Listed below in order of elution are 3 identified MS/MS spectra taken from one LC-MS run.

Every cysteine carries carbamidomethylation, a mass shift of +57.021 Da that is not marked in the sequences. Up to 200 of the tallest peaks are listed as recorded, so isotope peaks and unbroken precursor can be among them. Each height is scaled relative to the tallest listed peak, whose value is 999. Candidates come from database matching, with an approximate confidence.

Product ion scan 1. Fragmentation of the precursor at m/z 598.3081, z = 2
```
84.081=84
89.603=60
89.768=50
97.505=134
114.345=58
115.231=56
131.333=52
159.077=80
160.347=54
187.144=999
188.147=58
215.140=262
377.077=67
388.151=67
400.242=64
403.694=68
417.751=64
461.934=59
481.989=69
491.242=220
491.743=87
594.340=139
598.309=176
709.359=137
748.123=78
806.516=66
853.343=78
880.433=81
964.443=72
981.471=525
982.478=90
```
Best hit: TITGNDGRFSK
Match confidence: 90%
Modifications: none
Fragment annotation:
84.081,imm. K-17
159.077,TG internal
187.144,a2
188.147,a2 iso1
215.140,b2
388.151,TGND internal
403.694,y7-17^2
491.242,y9^2
491.743,y9^2 iso1
594.340,y5
598.309,parent^2
709.359,y6
880.433,y8
964.443,y9-17
981.471,y9
982.478,y9 iso1

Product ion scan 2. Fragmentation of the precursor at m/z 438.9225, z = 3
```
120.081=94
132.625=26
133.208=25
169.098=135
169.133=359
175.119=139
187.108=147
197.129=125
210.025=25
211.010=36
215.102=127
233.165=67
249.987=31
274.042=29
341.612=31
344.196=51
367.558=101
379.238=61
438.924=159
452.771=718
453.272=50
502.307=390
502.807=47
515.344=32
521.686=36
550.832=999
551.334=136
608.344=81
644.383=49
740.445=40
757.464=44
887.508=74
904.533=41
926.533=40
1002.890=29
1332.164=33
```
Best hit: VDPVFLEALRR
Match confidence: 99%
Modifications: none
Fragment annotation:
120.081,imm. F
169.133,PV-28 internal
175.119,y1
187.108,a2
197.129,PV internal
215.102,b2
344.196,PVF internal
367.558,y9^3
379.238,y6^2
438.924,parent^3
452.771,y7^2
453.272,y7^2 iso1
502.307,y8^2
502.807,y8^2 iso1
515.344,y4
550.832,y9^2
551.334,y9^2 iso1
608.344,y10^2
644.383,y5
740.445,y6-17
757.464,y6
887.508,y7-17
904.533,y7

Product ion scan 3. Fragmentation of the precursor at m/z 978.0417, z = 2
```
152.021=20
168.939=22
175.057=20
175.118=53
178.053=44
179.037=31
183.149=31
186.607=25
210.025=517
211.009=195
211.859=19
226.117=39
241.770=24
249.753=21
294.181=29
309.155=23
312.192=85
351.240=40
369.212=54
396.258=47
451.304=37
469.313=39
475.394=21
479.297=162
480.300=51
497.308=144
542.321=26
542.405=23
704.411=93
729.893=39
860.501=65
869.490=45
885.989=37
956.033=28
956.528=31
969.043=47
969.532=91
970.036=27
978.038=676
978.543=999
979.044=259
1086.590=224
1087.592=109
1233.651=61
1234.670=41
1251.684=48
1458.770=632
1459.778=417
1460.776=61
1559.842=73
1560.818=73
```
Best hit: KGPLTPQFPEGVPFTAIR
Match confidence: 90%
Modifications: none
Fragment annotation:
175.118,y1
226.117,PQ internal
294.181,PLT-18 internal
312.192,PLT internal
369.212,GPLT internal
396.258,b4
469.313,a5
479.297,b5-18
480.300,b5-18 iso1
497.308,b5
704.411,y6
729.893,y13^2
860.501,y8
869.490,b8
969.043,parent-18^2
969.532,parent-17^2
970.036,parent-17^2 iso1
978.038,parent^2
978.543,parent^2 iso1
979.044,parent^2 iso2
1086.590,y10
1087.592,y10 iso1
1233.651,y11
1234.670,b12-17
1251.684,b12
1458.770,y13
1459.778,y13 iso1
1460.776,y13 iso2
1559.842,y14

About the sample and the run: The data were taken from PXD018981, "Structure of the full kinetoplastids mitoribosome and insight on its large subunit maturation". The study covers Leishmania tarentolae and Trypanosoma cruzi cruzi. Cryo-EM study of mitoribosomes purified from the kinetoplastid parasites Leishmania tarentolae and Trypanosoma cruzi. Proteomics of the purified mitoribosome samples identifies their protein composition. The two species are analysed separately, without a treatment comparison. Enzymatic digestion was performed using trypsin. What were the spectra measured on? Q Exactive.